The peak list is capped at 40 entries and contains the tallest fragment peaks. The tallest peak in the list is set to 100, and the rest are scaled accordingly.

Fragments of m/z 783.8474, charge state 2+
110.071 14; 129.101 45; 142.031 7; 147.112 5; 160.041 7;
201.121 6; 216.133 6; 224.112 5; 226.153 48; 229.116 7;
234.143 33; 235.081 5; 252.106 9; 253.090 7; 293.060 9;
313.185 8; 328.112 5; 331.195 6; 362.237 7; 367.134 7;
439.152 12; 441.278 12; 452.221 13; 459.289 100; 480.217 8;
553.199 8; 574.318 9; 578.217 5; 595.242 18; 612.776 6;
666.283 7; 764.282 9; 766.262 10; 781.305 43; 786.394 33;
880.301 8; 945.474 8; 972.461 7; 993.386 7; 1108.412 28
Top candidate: VENHDADPDDPKSK
Estimated confidence: high
Elemental formula: C64H99N19O27
Calculated mass: 1565.6958 Da
Error: -9.9 ppm
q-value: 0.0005
Source protein: Rhamnogalacturonan lyase domain-containing protein (NITMOv2_3655, A0A0K2GHF5)
Position in protein: 129-142
Taxon: Nitrospira moscoviensis
Observed mass: 1565.680 Da
Interpreted peaks: 147.112 (y1 +K), 234.143 (y2 +S), 362.237 (y3 +K), 459.289 (y4 +P), 574.318 (y5 +D), 786.394 (y7 +PD), 972.461 (y9 +AD), 612.776 (y11^2+ +HD), 229.116 (b2 +VE), 480.217 (b4 +NH), 595.242 (b5 +D), 666.283 (b6 +A), 781.305 (b7 +D), 993.386 (b9 +PD), 1108.412 (b10 +D), 129.101 (y1-H2O), 216.133 (y2-H2O), 441.278 (y4-H2O), 578.217 (b5-NH3), 764.282 (b7-NH3), 201.121 (a2), 452.221 (a4), 224.112 (internal-NH-CO), 226.153 (internal-PK), 252.106 (internal-NH), 253.090 (internal-HD), 313.185 (internal-PKS), 328.112 (internal-DPD), 367.134 (internal-NHD), 439.152 (internal-HDAD), 110.071 (imm. H)

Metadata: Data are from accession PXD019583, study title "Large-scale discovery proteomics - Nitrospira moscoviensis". The sample originates from Nitrospira moscoviensis. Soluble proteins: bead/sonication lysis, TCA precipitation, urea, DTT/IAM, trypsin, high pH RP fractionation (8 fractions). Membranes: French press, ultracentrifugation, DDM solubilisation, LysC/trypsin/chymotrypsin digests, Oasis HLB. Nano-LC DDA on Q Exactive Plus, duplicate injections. Sample details: run type: fraction series; strain: M-1; genome: NZ_CP011801.1; material: cells; medium: NOB mineral salts medium with nitrite; setting: membrane bioreactor, steady state; extract: soluble protein fraction, high pH reversed-phase fractionated; fraction: high pH fraction 1. Digestion enzyme: trypsin.